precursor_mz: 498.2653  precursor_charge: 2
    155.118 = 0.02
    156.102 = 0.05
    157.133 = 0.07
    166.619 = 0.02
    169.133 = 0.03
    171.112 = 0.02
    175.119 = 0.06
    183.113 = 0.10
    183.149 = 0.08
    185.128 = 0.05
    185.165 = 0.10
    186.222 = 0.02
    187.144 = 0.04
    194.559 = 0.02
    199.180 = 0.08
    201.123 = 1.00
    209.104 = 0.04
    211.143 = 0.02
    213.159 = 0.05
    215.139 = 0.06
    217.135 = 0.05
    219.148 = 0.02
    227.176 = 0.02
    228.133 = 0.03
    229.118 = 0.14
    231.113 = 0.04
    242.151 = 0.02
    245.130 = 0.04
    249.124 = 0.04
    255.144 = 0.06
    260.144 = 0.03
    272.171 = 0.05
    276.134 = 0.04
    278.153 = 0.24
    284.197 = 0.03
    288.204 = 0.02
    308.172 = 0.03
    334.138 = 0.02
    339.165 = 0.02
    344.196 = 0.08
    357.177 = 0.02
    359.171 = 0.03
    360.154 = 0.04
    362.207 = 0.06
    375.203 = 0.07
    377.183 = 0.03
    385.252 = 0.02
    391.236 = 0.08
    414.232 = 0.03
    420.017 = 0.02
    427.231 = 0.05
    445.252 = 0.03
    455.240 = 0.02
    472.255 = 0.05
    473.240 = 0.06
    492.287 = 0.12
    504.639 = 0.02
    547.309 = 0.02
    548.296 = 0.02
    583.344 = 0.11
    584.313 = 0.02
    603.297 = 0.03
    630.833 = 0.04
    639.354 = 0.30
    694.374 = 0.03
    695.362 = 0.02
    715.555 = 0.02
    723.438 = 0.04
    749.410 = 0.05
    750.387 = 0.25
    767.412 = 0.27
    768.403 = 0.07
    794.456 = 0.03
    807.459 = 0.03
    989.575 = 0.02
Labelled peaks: 201.123 [a2]; 639.354 [y5]; 767.412 [y6]; 750.387 [y6-NH3]; 278.153 [y2]; 229.118 [b2]; 492.287 [y4]; 391.236 [y3]; 344.196 [internal FTI-H2O]; 375.203 [y6-H2O²⁺]; 215.139 [internal TI]; 362.207 [internal FTI]; 749.410 [y6-H2O]; 217.135 [internal IM-CO]; 249.124 [internal FT]; 187.144 [internal TI-CO]; 231.113 [internal FT-H2O]; 276.134 [internal QF]; 245.130 [internal IM]; 359.171 [internal QFT-H2O]; 377.183 [internal QFT]; 260.144 [y2-H2O]; 357.177 [b3]; 339.165 [b3-H2O]; 242.151 [internal LQ]
Rank 1: DLQFTIMK 0.99
Mods: none | Formula: C45H74N10O13S | Calculated mass: 994.5158 Da | Precursor mass error: +0.3 ppm | Cleavages seen: 5 of 7 | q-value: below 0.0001 | Protein: Periplasmic serine protease (htrA, O67436) | Residues: 313-320 | Precursor neutral mass: 994.516 Da

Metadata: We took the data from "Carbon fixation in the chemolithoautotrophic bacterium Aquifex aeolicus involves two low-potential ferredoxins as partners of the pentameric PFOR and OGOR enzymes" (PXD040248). The sample comes from Aquifex aeolicus. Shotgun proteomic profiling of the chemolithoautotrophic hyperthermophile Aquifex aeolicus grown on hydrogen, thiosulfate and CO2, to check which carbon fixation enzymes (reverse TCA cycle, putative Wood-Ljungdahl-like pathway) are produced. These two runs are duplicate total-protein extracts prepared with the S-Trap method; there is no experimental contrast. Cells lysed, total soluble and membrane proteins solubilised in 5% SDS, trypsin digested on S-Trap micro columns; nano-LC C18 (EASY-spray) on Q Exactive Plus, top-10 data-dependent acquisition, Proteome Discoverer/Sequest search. Protease used: trypsin. Precursors were fragmented using HCD.